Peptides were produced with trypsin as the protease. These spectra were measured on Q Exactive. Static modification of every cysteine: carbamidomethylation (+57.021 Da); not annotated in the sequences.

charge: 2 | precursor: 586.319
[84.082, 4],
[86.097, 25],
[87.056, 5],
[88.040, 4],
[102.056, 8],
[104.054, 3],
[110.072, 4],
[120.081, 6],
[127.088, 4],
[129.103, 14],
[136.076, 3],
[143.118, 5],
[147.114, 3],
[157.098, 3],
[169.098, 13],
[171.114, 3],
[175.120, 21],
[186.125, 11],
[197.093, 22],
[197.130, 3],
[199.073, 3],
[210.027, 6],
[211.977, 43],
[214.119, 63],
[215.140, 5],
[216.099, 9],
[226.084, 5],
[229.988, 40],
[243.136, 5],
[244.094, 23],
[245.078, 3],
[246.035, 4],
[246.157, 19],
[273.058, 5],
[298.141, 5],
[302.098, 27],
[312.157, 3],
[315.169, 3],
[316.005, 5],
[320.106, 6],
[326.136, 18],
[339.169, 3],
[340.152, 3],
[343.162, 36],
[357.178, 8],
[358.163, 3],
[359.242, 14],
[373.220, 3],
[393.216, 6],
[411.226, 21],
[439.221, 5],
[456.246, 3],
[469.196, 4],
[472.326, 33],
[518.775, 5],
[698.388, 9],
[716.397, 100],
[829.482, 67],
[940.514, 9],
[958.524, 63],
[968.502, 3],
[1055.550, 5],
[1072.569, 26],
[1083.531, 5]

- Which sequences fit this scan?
  #1 VNELEDLIAR, almost certain, 99%

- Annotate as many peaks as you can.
  imm. L/I at 86.10 | imm. N at 87.06 | imm. D at 88.04 | imm. E at 102.06 | y1 at 175.12 | a2 at 186.13 | b2-NH3 at 197.09 | b2 at 214.12 | internal-EL-CO at 215.14 | internal-NE-CO at 216.10 | internal-NE-H2O at 226.08 | internal-EL at 243.14 | internal-NE at 244.09 | internal-ED at 245.08 | y2 at 246.16 | a3 at 315.17 | b3-NH3 at 326.14 | internal-NEL-H2O at 339.17 | internal-LED-H2O at 340.15 | b3 at 343.16 | internal-NEL at 357.18 | internal-LED at 358.16 | y3 at 359.24 | b4-NH3 at 439.22 | b4 at 456.25 | y4 at 472.33 | y6-H2O at 698.39 | y6 at 716.40 | y7 at 829.48 | y8-H2O at 940.51 | y8 at 958.52 | y9-NH3 at 1055.55 | y9 at 1072.57

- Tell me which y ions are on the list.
  y1, y2, y3, y4, y6, y7, y8 and y9.